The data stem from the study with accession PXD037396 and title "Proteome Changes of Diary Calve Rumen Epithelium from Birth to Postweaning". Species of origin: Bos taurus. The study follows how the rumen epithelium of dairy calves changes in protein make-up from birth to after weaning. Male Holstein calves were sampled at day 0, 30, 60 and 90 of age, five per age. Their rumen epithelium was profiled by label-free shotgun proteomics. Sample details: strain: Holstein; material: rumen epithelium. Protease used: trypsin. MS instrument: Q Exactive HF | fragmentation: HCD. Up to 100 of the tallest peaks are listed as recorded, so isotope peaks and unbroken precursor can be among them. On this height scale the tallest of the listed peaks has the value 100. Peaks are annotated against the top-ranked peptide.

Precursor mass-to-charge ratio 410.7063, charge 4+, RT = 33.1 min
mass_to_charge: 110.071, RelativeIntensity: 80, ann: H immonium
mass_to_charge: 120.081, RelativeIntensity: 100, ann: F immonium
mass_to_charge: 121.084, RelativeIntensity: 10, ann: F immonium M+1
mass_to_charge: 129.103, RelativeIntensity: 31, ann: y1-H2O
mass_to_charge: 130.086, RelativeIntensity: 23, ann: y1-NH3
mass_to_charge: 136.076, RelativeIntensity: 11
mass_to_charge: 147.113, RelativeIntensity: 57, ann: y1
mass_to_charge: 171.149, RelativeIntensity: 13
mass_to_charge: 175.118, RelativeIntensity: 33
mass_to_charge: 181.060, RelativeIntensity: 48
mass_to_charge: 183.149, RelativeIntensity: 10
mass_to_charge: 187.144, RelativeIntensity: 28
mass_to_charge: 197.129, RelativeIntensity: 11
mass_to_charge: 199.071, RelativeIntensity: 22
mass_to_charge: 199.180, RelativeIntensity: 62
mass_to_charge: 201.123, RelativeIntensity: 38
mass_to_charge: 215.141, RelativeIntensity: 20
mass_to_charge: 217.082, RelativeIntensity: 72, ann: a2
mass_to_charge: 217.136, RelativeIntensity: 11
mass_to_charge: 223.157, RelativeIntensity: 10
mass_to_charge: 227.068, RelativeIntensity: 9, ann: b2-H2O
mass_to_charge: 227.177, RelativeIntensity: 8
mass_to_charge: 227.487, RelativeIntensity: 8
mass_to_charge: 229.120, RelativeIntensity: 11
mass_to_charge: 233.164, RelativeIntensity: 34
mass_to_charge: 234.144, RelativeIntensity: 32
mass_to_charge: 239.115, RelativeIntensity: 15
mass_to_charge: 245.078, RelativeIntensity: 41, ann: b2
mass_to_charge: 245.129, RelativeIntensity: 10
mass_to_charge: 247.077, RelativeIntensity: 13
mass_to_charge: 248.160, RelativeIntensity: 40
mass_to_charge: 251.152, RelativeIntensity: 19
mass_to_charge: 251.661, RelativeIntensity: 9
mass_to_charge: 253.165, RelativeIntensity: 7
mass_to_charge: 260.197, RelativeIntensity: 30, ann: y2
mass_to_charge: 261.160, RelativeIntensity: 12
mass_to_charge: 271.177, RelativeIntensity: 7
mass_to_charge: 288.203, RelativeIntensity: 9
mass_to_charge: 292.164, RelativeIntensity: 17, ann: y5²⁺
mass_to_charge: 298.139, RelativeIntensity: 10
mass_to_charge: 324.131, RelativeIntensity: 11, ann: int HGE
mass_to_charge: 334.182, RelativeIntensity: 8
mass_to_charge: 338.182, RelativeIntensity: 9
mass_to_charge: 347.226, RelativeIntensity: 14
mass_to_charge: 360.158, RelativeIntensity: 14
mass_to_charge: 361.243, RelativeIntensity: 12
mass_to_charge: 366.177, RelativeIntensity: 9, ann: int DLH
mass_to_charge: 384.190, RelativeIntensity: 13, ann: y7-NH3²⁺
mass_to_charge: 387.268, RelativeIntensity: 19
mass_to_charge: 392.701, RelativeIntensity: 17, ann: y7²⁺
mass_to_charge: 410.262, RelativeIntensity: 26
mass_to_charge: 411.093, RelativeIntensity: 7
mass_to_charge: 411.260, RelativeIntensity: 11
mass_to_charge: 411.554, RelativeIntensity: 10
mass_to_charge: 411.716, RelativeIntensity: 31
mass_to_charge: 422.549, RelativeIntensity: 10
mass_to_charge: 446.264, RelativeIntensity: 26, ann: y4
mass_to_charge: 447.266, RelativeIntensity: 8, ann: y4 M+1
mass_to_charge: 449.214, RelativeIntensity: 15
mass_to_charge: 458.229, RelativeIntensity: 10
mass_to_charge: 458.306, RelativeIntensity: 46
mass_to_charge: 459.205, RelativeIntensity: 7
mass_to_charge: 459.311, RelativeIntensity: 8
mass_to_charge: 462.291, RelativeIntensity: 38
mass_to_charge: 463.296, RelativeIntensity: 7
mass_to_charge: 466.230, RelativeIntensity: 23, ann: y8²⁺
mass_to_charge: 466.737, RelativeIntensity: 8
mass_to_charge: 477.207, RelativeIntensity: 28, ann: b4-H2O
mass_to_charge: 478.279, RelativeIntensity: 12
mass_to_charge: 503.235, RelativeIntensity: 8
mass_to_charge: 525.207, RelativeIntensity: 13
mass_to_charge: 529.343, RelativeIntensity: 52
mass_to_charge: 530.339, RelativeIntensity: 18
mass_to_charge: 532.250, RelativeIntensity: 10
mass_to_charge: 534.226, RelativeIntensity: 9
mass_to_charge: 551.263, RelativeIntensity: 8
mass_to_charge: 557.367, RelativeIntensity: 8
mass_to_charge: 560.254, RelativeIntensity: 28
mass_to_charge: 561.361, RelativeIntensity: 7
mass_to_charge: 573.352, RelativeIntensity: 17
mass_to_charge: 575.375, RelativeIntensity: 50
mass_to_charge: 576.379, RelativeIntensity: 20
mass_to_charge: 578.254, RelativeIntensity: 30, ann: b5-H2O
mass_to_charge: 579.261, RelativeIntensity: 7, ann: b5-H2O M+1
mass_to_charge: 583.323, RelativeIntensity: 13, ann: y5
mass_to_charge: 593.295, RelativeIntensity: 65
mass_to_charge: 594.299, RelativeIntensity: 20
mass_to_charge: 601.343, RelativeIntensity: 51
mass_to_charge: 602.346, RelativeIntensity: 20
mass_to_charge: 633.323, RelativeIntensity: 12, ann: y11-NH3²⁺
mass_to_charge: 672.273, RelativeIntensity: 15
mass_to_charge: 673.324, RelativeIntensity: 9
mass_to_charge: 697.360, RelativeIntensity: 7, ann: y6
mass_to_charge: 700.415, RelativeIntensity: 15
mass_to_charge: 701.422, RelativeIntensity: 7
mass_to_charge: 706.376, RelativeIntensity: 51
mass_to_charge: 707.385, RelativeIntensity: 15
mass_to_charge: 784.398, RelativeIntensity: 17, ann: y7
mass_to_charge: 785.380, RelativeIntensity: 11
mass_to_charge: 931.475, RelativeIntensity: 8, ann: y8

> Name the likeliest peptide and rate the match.
1. EDLHTLFSNHGEIK, secure, 99%

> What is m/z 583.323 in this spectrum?
Assignment for m/z 583.323: y5, i.e. the last 5 residues (HGEIK), charge 1+.

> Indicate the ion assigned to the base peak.
Peak m/z 120.081 -> F immonium: the immonium ion of phenylalanine.